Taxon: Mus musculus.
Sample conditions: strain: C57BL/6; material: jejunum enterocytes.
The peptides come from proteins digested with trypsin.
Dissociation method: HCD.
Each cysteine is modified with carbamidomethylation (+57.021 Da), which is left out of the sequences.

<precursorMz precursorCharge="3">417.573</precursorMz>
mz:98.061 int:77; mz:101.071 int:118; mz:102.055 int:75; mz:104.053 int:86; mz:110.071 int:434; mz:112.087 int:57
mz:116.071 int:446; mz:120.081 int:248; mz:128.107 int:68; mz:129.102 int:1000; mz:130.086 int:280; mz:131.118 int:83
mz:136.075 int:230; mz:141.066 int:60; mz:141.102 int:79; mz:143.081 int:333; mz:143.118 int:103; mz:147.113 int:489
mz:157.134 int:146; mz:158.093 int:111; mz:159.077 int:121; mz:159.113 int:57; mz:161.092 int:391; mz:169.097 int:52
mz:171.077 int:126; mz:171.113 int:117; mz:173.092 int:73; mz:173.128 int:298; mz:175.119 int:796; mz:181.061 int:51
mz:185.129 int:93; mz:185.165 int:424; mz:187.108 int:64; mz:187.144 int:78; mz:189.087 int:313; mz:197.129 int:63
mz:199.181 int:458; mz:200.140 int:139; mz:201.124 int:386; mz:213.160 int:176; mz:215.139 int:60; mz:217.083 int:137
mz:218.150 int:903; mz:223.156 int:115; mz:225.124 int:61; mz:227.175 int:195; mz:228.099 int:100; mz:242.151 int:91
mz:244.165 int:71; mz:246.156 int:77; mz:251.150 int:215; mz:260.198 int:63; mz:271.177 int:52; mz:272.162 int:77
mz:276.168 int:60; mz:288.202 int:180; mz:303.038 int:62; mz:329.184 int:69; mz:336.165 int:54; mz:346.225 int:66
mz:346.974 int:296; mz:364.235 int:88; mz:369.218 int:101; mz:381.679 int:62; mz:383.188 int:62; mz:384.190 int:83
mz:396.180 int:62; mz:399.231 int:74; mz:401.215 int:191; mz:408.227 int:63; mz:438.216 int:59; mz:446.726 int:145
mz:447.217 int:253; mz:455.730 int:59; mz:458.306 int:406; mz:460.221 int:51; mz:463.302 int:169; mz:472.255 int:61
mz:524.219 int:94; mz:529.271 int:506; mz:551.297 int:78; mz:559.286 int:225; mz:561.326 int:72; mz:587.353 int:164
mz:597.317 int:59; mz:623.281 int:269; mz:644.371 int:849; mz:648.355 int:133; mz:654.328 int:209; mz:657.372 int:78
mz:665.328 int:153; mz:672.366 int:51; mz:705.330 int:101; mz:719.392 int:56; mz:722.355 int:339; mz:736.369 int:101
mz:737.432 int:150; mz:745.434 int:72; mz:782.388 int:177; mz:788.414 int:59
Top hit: HLLVMKGAPER
Estimated confidence: high, 99%
Alternatives: none
Modifications: none
Bond coverage: 8 of 10
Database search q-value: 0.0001
Precursor neutral mass: 1249.697 Da
Fragment matches: 102.06 -> Imm-E, 104.05 -> Imm-M, 110.07 -> Imm-H, 112.09 -> Imm-R-NH3, 158.09 -> y(1)-NH3, 175.12 -> y(1), 223.16 -> a(2), 251.15 -> b(2), 329.18 -> y(6)^2, 346.23 -> b(3)-H2O, 364.24 -> b(3), 384.19 -> y(3)-NH3, 401.22 -> y(3), 463.30 -> b(4), 472.26 -> y(4), 529.27 -> y(5), 657.37 -> y(6), 788.41 -> y(7)